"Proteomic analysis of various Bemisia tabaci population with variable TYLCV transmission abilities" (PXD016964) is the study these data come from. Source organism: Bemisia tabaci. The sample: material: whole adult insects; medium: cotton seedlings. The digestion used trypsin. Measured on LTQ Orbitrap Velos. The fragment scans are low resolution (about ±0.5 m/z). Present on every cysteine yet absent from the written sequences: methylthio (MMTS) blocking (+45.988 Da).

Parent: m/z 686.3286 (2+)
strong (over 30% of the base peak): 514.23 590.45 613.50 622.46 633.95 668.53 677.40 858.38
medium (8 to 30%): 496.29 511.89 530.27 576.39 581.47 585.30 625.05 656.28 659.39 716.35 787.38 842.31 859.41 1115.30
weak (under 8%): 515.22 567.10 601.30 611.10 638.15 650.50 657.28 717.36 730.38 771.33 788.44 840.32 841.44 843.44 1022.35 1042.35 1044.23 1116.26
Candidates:
1. KKASDADAAPSHSS	0.99
Chemical formula: C55H90N18O23
Monoisotopic mass: 1370.6426 Da
Precursor error: +0.0 ppm
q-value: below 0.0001
Species: Bemisia tabaci
Order not shown by the fragments: A3-D5, P10-S11
Annotated peaks: y(5)-H2O (496.29); y(5) (514.23); y(5) isotope (515.22); b(5) (530.27); y(6) (585.30); b(12)++ (590.45); b(6) (601.30); y(13)++ (622.46); b(13)++ (633.95); y(7) (656.28); y(7) isotope (657.28); p-H2O++ (677.40); b(7) (716.35); b(7) isotope (717.36); y(8) (771.33); b(8) (787.38); b(8) isotope (788.44); b(9)-H2O (840.32); b(9)-NH3 (841.44); y(9) (842.31); y(9) isotope (843.44); b(9) (858.38); b(9) isotope (859.41); b(11) (1042.35); y(12) (1115.30); y(12) isotope (1116.26)